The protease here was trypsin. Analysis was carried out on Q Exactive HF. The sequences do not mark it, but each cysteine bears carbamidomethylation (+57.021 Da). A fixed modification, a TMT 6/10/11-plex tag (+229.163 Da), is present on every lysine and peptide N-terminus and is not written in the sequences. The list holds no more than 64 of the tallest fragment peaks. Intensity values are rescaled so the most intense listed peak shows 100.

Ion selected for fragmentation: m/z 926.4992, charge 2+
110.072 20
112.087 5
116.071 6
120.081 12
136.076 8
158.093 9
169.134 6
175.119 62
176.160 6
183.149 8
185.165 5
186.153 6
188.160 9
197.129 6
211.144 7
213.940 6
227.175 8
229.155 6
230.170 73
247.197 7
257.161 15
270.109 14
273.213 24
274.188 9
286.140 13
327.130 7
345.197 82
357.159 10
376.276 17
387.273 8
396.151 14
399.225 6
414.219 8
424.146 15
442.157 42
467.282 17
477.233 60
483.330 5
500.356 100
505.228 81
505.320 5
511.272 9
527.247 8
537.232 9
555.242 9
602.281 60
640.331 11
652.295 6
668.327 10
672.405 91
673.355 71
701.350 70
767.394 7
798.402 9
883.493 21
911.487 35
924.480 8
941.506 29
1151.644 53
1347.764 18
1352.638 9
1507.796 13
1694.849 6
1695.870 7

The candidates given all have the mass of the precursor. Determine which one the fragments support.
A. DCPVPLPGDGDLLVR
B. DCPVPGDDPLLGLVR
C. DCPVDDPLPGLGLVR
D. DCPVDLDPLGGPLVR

A, i.e. DCPVPLPGDGDLLVR.

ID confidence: very high, 99%
Peak identities: 175.12 y1, 274.19 y2, 387.27 y3, 500.36 y4, 672.41 y6, 941.51 y9, 1151.64 y11, 1347.76 y13, 1507.80 y14, 345.20 b1, 505.23 b2, 602.28 b3, 701.35 b4, 798.40 b5, 911.49 b6, 1352.64 b11, 158.09 y1-NH3, 257.16 y2-NH3, 483.33 y4-NH3, 414.22 y8-NH3++, 924.48 y9-NH3, 477.23 a2, 673.36 a4, 883.49 a6, 169.13 internal PV-CO, 183.15 internal PL-CO, 197.13 internal PV, 211.14 internal PL, 227.18 internal LL, 270.11 internal PGD, 286.14 internal GDL, 327.13 internal PGDG, 357.16 internal CPV, 399.23 internal GDLL, 442.16 internal PGDGD, 555.24 internal PGDGDL, 112.09 imm. R-NH3, 230.17 whole tag